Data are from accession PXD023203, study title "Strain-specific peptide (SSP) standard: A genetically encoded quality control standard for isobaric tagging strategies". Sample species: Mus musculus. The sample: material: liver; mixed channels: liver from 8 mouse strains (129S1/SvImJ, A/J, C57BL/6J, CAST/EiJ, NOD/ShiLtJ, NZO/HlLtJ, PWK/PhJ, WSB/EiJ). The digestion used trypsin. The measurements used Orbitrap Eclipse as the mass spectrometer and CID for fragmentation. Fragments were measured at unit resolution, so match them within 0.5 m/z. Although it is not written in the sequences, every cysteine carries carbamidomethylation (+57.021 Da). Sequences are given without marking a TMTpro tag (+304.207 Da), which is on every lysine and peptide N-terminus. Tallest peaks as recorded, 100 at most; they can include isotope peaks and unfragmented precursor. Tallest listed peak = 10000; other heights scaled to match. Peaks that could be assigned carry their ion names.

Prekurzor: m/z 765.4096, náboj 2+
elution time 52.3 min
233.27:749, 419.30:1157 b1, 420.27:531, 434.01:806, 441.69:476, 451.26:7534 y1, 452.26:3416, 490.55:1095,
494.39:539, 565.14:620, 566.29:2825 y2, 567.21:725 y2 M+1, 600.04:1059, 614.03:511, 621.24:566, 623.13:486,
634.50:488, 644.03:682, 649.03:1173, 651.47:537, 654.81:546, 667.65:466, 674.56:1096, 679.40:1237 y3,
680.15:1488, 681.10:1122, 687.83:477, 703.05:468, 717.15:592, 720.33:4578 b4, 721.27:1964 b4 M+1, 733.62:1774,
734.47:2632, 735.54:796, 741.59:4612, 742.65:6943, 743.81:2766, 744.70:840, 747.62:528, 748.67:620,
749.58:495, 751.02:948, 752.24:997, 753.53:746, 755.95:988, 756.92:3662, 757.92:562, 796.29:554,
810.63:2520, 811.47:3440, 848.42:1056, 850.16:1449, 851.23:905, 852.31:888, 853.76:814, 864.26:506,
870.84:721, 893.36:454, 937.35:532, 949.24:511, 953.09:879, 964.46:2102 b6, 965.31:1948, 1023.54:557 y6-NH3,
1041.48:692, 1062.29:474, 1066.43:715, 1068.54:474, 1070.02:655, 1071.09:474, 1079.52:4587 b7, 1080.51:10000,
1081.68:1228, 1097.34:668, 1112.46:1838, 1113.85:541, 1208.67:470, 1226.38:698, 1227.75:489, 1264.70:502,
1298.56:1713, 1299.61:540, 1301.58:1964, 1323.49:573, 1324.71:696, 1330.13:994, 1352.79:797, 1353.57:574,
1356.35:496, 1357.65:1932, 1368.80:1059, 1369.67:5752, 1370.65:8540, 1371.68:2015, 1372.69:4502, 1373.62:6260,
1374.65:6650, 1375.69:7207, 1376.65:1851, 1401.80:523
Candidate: NAS(+27.99)DMIDK
Assignment confidence: strong, 85%
Mods: formylation on S3 | Elemental formula: C52[13C]14H110N12[15N]4O22S | Calculated mass: 1528.8052 Da | Intensity explained: 16% | Bonds covered: 5 of 7 | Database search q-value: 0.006 | From protein: ATP synthase F(1) complex subunit gamma, mitochondrial (Atp5f1c, Q91VR2) | Taxon: Mus musculus | Residues the ladder does not order: A2-D4